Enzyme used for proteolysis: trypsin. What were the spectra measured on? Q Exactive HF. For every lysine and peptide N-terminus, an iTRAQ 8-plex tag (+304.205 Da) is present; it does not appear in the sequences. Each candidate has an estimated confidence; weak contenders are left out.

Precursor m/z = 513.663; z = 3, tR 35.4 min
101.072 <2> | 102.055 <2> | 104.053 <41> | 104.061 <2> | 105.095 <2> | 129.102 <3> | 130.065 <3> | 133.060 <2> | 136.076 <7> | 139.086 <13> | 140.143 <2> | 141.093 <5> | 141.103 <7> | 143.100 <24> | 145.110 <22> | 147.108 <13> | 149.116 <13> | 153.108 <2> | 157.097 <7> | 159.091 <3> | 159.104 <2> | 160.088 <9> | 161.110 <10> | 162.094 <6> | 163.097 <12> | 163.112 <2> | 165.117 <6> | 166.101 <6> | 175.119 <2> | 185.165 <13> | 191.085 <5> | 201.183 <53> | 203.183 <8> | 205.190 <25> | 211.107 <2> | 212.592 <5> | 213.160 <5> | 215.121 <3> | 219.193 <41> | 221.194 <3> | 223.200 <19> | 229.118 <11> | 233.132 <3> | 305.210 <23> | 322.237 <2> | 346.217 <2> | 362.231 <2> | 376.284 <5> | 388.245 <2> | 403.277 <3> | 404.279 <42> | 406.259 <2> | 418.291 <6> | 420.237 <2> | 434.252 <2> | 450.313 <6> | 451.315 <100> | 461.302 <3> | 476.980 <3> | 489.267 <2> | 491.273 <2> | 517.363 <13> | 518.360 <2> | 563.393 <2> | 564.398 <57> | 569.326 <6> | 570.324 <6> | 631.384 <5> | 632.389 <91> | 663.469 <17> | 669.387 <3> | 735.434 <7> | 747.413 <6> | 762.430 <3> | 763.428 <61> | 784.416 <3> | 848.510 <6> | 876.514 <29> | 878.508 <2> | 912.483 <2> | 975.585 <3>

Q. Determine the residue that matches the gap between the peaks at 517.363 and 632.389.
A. Spacing 115.026 -> aspartate (D), residue mass 115.027.

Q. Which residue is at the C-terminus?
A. Lysine, symbol K.

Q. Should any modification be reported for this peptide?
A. None.

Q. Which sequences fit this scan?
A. VIDMLVIK (almost certain, 99%)

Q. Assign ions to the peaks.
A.
imm M	104.053
internal LV-CO	185.165
internal LV	213.160
internal ID	229.118
whole tag	305.210
a1	376.284
b1	404.279
y1	451.315
b2	517.363
y2	564.398
b3	632.389
y3	663.469
a4	735.434
b4	763.428
b5	876.514
b6	975.585

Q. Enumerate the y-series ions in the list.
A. y1, y2 and y3.

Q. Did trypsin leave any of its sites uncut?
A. None.